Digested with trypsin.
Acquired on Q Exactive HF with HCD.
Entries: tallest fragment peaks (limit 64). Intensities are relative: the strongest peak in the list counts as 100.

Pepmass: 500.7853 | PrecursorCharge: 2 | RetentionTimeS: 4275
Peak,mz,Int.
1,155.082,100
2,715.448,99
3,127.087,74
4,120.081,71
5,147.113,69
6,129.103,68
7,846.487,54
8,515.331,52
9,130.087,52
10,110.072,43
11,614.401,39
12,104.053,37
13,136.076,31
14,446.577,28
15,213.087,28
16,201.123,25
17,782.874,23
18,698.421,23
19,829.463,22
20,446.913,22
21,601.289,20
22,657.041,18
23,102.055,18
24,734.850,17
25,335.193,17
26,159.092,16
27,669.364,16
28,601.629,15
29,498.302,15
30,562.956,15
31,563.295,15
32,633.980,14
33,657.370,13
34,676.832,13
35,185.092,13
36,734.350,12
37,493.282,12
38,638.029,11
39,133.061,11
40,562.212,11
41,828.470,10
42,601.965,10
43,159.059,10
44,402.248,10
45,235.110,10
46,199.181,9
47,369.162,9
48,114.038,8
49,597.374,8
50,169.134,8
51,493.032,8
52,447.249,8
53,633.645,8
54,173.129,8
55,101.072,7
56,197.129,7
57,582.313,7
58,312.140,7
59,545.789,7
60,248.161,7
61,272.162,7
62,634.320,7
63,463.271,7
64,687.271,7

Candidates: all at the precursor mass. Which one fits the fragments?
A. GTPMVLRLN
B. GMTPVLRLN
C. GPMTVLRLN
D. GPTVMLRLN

C, sequence GPMTVLRLN. b and y ions matched in the spectrum: 4 for A, 4 for B, 7 for C and 5 for D.

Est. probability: 99%
Fragment assignments: 155.082 = b2 | 715.448 = y6 | 127.087 = a2 | 846.487 = y7 | 515.331 = y4 | 614.401 = y5 | 104.053 = imm(M) | 698.421 = y6-NH3 | 829.463 = y7-NH3 | 498.302 = y4-NH3 | 133.061 = y1 | 828.470 = y7-H2O | 402.248 = y3 | 369.162 = b4-H2O | 597.374 = y5-NH3 | 463.271 = y8-H2O++